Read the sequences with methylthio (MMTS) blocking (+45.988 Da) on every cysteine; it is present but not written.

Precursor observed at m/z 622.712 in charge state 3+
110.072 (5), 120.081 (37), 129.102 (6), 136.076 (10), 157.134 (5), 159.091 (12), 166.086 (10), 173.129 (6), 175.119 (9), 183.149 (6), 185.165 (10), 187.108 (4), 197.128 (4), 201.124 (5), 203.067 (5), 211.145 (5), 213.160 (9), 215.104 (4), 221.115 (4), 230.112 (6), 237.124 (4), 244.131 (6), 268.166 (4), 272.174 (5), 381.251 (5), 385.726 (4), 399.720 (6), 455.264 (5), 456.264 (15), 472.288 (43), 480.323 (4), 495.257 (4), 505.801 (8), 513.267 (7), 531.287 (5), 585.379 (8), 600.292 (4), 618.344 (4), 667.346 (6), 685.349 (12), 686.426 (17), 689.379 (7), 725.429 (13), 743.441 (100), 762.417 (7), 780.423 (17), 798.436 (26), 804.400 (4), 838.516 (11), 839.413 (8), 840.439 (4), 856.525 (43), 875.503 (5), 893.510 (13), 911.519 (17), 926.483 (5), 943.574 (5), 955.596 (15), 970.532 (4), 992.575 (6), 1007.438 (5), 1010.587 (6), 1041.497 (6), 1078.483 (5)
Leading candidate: QTLSTPGIIVLGTIPISR (very high, 99%)
Mods: none; Chemical formula: C84H148N22O25; Share of listed intensity explained: 63%; Bonds covered: 9 of 17; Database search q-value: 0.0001
Matched peaks: 173.129 is internal LS-CO, 175.119 is y1, 183.149 is internal IP-CO, 185.165 is internal IV-CO, 201.124 is internal LS, 211.145 is internal IP, 213.160 is internal IV, 230.112 is b2, 268.166 is internal PGI, 381.251 is internal PGII, 455.264 is y4-NH3, 472.288 is y4, 513.267 is b5-H2O, 667.346 is b7-H2O, 685.349 is b7, 686.426 is y6, 725.429 is y7-H2O, 743.441 is y7, 780.423 is b8-H2O, 798.436 is b8, 838.516 is y8-H2O, 856.525 is y8, 893.510 is b9-H2O, 911.519 is b9, 955.596 is y9, 992.575 is b10-H2O, 1010.587 is b10

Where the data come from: Material from Rattus norvegicus was analysed. Experimental condition: strain: BXH6 recombinant inbred; material: liver; genotype: Tuft1 nonsense mutant. Digested with trypsin. Mass spectrometer: Orbitrap Exploris 480. Fragmentation method: HCD.